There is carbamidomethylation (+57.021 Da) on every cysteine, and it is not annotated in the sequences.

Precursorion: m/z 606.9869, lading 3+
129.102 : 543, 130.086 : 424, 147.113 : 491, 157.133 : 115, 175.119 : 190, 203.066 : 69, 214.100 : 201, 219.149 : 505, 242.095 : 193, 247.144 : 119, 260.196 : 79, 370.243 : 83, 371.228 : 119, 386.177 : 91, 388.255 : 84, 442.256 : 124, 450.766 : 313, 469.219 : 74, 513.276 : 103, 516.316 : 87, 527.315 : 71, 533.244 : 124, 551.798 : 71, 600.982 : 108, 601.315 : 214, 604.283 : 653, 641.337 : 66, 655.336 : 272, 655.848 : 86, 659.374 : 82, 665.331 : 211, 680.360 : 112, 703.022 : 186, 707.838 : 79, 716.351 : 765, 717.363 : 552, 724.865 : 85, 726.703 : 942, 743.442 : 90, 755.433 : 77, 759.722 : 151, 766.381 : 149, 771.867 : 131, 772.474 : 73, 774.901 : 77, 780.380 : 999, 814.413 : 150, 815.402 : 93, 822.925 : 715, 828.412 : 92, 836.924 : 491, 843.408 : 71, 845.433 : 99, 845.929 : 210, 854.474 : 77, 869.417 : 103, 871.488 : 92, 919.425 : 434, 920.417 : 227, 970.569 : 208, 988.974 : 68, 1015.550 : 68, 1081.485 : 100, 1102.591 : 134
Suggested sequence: NRDFALSDQIRDQLK
Conf.: very high, 99%
Not ruled out: nothing close
Modified residues: none
Backbone bonds with an ion: 12 of 14
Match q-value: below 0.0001
Species: Bacillus atrophaeus
Observed mass: 1817.939 Da
Order not fixed by the main ion series: N1-R2, R11-D12
What each peak is: b13²⁺ (780.380), b12²⁺ (716.351), b5 (604.283), b6 (717.363), y1-H2O (129.102), y1 (147.113), b14²⁺ (836.924), b8 (919.425), y1-NH3 (130.086), y7²⁺ (450.766), p-NH3³⁺ (601.315), y13-NH3²⁺ (766.381), y9 (1102.591), b13-NH3²⁺ (771.867), y7-NH3²⁺ (442.256), b4 (533.244), y3-NH3 (371.228), p-H2O³⁺ (600.982), int(DQIR) (513.276), b14-NH3²⁺ (828.412), b3 (386.177), y3 (388.255), y3-H2O (370.243), y5 (659.374), y2 (260.196), b12-NH3²⁺ (707.838), y13²⁺ (774.901), y6-NH3 (755.433), y6 (772.474), y9²⁺ (551.798), int(SD) (203.066), y8 (1015.550)

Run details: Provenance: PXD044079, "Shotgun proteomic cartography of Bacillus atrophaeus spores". This one is from Bacillus atrophaeus ATCC 9372. Conditions of this sample: strain: ATCC 9372; material: spores; extract: SDS-PAGE single band, trypsin digest. The proteins were cleaved with trypsin. The instrument used was Q Exactive HF.